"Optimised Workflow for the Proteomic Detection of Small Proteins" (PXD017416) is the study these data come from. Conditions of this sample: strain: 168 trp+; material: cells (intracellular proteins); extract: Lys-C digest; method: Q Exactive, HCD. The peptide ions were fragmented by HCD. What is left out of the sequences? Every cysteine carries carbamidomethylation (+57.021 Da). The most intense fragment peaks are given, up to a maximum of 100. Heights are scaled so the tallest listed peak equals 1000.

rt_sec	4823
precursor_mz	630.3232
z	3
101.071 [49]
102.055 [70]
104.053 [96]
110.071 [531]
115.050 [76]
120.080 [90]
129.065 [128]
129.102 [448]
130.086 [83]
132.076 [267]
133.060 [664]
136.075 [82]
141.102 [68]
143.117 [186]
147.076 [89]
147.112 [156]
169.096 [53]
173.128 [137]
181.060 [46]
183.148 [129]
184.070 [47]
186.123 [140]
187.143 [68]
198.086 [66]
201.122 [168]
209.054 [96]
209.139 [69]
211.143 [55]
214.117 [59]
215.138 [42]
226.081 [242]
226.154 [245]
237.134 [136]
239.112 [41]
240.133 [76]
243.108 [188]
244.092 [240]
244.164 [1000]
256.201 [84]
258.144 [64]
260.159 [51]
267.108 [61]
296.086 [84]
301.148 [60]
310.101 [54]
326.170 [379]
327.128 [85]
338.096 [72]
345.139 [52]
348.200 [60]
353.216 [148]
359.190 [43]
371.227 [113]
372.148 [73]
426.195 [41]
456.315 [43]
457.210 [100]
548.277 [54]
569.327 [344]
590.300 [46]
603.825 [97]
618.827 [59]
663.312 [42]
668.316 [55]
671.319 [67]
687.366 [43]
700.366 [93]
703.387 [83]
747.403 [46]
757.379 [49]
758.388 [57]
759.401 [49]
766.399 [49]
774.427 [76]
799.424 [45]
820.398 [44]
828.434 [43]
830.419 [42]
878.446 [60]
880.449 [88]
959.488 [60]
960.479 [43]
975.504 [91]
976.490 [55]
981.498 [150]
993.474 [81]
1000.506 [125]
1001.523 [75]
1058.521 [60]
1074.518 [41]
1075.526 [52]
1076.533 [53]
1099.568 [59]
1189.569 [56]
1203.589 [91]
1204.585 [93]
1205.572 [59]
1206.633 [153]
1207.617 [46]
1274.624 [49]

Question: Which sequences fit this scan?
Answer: NQEAPIHVSNVMPLDPK (almost certain, 99%)

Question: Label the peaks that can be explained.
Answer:
imm Q 101.071
imm E 102.055
imm M 104.053
imm H 110.071
y1-H2O 129.102
y1-NH3 130.086
y1 147.112
b2-NH3 226.081
y2-H2O 226.154
b2 243.108
y2 244.164
int VSN 301.148
int PLD 326.170
int PIH 348.200
y3 359.190
b3 372.148
int QEAP 426.195
int MPLD 457.210
y5 569.327
y11(2+) 618.827
y6 700.366
b14-NH3(2+) 757.379
y14(2+) 759.401
y7 799.424
b9 976.490
y9 1000.506
y10 1099.568

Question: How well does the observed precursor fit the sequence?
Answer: Against the calculated m/z of 630.3244, the error is -1.9 ppm.